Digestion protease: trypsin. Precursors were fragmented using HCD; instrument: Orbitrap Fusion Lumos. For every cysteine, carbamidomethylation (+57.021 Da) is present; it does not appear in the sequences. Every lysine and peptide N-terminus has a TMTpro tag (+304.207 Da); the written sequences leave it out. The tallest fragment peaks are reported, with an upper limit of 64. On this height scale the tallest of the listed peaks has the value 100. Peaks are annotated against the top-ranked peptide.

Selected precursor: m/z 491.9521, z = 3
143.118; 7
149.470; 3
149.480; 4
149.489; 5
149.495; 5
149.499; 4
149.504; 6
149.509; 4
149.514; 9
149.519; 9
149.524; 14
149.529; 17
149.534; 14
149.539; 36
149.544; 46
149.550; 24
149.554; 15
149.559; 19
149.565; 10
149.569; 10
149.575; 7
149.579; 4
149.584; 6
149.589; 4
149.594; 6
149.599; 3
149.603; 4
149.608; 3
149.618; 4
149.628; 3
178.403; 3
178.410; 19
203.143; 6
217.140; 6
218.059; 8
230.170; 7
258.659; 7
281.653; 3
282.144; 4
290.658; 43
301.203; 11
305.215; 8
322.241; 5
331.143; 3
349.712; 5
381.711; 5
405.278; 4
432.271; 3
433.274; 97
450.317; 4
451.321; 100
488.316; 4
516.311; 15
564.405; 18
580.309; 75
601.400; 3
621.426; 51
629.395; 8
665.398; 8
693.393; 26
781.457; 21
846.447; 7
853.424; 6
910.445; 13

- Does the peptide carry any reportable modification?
  Yes. To be listed: oxidation on M2.

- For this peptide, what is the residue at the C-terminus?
  K, lysine.

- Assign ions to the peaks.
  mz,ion
451.321,y1
564.405,y2
621.426,y3
781.457,y4
433.274,b1
580.309,b2
693.393,b3
853.424,b4
910.445,b5
516.311,b2-CH4SO
629.395,b3-CH4SO
846.447,b5-CH4SO
405.278,a1
665.398,a3
218.059,int CG
331.143,int LCG
305.215,tag ion

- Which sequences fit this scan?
  QM[+15.9949]LCGIK (99%)